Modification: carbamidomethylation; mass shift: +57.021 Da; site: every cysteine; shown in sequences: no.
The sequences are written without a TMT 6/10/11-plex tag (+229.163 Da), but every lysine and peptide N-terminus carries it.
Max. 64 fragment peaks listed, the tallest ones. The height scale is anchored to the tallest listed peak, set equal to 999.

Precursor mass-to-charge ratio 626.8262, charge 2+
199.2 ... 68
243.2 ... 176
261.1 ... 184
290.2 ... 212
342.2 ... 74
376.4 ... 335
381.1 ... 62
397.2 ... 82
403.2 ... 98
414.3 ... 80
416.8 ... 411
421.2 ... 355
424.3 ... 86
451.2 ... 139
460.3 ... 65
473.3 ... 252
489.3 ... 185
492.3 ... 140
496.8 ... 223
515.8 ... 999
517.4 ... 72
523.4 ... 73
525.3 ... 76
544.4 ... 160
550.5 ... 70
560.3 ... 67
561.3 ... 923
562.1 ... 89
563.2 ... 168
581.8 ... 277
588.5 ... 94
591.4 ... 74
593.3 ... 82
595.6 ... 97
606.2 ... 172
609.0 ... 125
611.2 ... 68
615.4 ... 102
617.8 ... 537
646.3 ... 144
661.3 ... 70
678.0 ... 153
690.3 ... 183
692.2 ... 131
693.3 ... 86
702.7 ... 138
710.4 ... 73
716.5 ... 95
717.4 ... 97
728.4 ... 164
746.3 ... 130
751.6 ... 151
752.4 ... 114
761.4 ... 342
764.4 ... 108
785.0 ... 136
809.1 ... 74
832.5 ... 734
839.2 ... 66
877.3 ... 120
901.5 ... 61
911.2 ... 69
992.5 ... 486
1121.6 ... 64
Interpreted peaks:
| m/z | ion |
|---|---|
| 261.1 | y2 |
| 421.2 | y3 |
| 492.3 | y4 |
| 563.2 | y5 |
| 692.2 | y6 |
| 839.2 | y7 |
| 414.3 | b2 |
| 561.3 | b3 |
| 690.3 | b4 |
| 761.4 | b5 |
| 832.5 | b6 |
| 992.5 | b7 |
| 1121.6 | b8 |
| 243.2 | y2-18 |
| 403.2 | y3-18 |
| 617.8 | parent-18^2 |
Assignment: AIFEAACEL [99%]
Formula: C53[13C]4H90N11[15N]O17S; Calculated monoisotopic mass: 1251.6372 Da; Intensity explained: 40%; Cleavages seen: 7 of 8; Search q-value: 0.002

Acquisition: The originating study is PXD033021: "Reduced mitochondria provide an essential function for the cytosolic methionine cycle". Organism: Paratrimastix pyriformis. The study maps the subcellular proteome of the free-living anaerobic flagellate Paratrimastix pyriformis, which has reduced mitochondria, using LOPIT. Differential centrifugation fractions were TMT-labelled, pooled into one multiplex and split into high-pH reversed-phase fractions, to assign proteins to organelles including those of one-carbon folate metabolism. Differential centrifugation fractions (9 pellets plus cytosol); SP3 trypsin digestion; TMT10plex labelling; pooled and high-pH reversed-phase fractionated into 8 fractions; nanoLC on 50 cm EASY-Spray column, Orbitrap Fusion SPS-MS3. Experimental condition: material: cells; tmt channels: differential centrifugation subcellular fractions (LOPIT). The protease used was trypsin. Spectra were acquired by CID fragmentation; the instrument was Orbitrap Fusion. Fragment masses are of low resolution, good to about 0.5 m/z.